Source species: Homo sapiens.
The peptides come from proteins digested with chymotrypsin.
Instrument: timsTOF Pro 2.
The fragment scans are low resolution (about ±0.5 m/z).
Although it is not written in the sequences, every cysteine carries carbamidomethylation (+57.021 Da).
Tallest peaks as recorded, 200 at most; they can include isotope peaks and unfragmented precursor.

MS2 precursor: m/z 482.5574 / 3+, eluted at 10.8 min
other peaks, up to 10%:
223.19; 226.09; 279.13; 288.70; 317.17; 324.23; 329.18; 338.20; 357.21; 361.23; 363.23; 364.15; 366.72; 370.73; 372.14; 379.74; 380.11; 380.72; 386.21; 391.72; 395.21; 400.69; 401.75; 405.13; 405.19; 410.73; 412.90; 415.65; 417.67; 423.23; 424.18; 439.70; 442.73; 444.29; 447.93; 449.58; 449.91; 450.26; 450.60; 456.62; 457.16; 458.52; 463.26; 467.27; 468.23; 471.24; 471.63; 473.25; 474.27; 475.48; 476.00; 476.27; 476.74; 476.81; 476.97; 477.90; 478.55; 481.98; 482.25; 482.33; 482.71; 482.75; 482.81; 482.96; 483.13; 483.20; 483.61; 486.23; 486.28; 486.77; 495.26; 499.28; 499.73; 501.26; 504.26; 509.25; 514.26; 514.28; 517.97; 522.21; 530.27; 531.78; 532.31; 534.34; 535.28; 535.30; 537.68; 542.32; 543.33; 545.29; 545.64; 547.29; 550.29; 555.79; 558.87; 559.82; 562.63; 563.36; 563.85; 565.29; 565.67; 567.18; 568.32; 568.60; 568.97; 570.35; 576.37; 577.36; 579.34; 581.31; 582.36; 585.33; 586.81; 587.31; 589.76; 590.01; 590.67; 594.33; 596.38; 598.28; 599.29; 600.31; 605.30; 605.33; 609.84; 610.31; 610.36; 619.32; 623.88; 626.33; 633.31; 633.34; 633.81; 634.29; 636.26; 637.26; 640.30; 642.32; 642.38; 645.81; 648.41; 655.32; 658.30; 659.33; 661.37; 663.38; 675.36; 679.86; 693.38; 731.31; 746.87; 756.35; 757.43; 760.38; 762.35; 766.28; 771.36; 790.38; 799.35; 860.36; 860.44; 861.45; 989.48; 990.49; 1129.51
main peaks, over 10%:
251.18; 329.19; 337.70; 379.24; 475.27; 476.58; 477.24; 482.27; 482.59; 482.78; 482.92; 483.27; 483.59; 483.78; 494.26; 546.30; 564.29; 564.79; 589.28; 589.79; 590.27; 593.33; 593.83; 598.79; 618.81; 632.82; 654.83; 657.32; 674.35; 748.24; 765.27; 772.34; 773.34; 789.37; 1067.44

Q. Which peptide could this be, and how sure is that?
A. HLQDYDQARHY (near certain)

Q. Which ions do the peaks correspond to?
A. 475.27 y3+ | 546.30 y4+ | 674.35 y5+ | 337.70 y5++ | 789.37 y6+ | 395.21 y6++ | 1067.44 y8+ | 534.34 y8++ | 598.28 y9++ | 654.83 y10++ | 251.18 b2+ | 379.24 b3+ | 494.26 b4+ | 657.32 b5+ | 772.34 b6+ | 486.23 b8++ | 564.29 b9++ | 632.82 b10++ | 361.23 b3-H2O+ | 223.19 a2+ | 495.26 b4+ isotope | 547.29 y4+ isotope | 658.30 b5+ isotope | 675.36 y5+ isotope | 773.34 b6+ isotope | 790.38 y6+ isotope

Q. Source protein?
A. Tetratricopeptide repeat protein 9C (TTC9C, Q8N5M4), residues 120 to 130.

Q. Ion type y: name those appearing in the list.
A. y3, y4, y5, y6, y8, y9 and y10.

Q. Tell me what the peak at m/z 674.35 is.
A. Identity of m/z 674.35: y5+ - the last 5 residues (QARHY), charge 1+.

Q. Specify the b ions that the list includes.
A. b2, b3, b4, b5, b6, b8, b9 and b10.